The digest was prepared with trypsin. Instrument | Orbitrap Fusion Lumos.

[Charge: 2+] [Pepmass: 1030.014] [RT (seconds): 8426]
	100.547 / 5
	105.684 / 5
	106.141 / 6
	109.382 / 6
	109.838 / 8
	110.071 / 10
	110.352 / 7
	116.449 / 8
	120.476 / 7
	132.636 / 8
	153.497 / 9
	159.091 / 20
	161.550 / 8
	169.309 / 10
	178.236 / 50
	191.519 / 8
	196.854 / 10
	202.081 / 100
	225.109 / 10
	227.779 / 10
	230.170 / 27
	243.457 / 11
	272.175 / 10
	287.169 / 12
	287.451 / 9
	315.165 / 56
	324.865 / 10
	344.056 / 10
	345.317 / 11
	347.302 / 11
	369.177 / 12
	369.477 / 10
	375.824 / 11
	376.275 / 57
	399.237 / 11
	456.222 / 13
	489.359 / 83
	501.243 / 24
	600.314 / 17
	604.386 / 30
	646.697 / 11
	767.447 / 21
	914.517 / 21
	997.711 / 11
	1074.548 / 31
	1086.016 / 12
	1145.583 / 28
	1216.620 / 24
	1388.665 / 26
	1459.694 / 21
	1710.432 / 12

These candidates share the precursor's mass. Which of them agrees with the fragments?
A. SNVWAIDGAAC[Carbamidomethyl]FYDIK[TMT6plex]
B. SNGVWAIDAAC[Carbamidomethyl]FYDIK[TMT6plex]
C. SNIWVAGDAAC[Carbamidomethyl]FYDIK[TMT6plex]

The answer is C.

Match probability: 99%
Ion assignments:
159.091 imm W
202.081 b2
230.170 intact tag
287.169 a3
315.165 b3
376.275 y1
399.237 int. IWV
489.359 y2
501.243 b4
600.314 b5
604.386 y3
767.447 y4
914.517 y5
1074.548 y6
1145.583 y7
1216.620 y8
1388.665 y10
1459.694 y11